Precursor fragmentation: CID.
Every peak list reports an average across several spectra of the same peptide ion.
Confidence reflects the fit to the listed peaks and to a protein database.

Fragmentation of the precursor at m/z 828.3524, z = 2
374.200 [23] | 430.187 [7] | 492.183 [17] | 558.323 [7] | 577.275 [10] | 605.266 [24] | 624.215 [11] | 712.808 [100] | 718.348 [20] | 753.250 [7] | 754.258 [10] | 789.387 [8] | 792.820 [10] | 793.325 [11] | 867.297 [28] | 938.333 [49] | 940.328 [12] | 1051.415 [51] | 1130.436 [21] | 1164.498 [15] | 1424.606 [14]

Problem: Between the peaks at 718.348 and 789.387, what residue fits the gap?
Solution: The gap equals 71.039 and corresponds to alanine (A), which has a residue mass of 71.037.

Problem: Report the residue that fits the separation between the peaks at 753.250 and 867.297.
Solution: The observed gap, 114.047, agrees with the residue mass of asparagine (N), 114.043.

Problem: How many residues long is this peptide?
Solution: 13 residues in total.

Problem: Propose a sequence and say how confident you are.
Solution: AC(+57.02)PYILANEC(+57.02)C(+57.02)ER
Probability correct: 99%

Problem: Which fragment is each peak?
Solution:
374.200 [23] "internal-PYI" | 430.187 [7] "?" | 492.183 [17] "b4+" | 558.323 [7] "internal-PYILA" | 577.275 [10] "a5+" | 605.266 [24] "b5+" | 624.215 [11] "y4+" | 712.808 [100] "y11++" | 718.348 [20] "b6+" | 753.250 [7] "y5+" | 754.258 [10] "?" | 789.387 [8] "b7+" | 792.820 [10] "y12++" | 793.325 [11] "y12++ M+1" | 867.297 [28] "y6+" | 938.333 [49] "y7+" | 940.328 [12] "?" | 1051.415 [51] "y8+" | 1130.436 [21] "?" | 1164.498 [15] "y9+" | 1424.606 [14] "y11+"

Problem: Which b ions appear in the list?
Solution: b4, b5, b6 and b7.

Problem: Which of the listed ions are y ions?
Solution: y4, y5, y6, y7, y8, y9, y11 and y12.

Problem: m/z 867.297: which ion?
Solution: m/z 867.297 is identified as y6+, representing the last 6 residues (NECCER), charge 1+.